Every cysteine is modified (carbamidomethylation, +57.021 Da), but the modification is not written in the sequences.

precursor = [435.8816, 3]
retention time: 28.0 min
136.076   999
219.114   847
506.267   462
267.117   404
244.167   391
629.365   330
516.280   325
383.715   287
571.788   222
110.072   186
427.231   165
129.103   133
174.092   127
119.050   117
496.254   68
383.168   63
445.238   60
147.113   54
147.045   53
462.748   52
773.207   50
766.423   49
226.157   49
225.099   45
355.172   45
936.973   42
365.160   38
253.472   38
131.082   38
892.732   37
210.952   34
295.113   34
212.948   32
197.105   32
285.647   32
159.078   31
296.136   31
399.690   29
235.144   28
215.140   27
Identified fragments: y1 at 147.113, y2 at 244.167, y4 at 445.238, y5 at 516.280, y6 at 629.365, y7 at 766.423, y7(2+) at 383.715, y8(2+) at 427.231, y9(2+) at 462.748, y10(2+) at 506.267, y11(2+) at 571.788, b2 at 295.113, y1-H2O at 129.103, y2-H2O at 226.157, a2 at 267.117, internal SA-CO at 131.082, internal SA at 159.078, internal SH-CO at 197.105, internal SH at 225.099, internal ASH at 296.136, internal SASH at 383.168, H immonium at 110.072, Y immonium at 136.076
Potential peptides:
* YMSASHIASNPK (prob. 99%)
Modified residues: none | Molecular formula: C56H88N16O18S | Mass error: +3.6 ppm | Bonds covered: 10 of 11 | From protein: ER membrane protein complex subunit 2 (EMC2, Q15006) | Species: Homo sapiens

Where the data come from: Source species: Homo sapiens. Peptide fragmentation: HCD.